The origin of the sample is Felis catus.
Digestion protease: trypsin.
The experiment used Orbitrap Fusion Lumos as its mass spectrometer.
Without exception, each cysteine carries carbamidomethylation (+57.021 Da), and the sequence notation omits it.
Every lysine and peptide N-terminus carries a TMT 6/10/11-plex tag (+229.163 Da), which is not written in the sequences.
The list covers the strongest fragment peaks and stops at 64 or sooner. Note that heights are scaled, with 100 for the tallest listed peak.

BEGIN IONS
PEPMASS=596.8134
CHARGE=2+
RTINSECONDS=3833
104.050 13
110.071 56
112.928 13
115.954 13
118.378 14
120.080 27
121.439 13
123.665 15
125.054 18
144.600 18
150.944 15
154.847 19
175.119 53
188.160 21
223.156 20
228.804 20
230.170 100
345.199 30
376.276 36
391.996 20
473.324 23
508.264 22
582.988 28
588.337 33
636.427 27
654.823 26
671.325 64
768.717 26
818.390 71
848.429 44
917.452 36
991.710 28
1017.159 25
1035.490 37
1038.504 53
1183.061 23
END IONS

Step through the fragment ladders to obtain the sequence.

Since the precursor at m/z 596.8134 has charge 2+, its neutral mass is 1191.612 Da.

The b-ion series, read from the N-terminus, with a start of 1.007 (one proton):
b1 345.199: +344.192 = D with the terminal +229.16
b2 508.264: +163.065 = Y
b3 671.325: +163.061 = Y
b4 818.390: +147.065 = F
b5 917.452: +99.062 = V
Spacing between the final b ion and MH+ minus water: 257.16 = a mass that would fit R + T

Together the steps give DYYFV[257.16], with each open stretch written as its mass.

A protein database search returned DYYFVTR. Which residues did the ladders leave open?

TR weighs 257.149, for the gap of 257.16.
Its calculated mass is 1191.613 Da, and the precursor gives 1191.612.

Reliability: 98%
Annotated peaks: tag ion at 230.170, b4 at 818.390, b3 at 671.325, y1 at 175.119, y6 at 848.429, b5 at 917.452, b1 at 345.199, imm F at 120.080, b2 at 508.264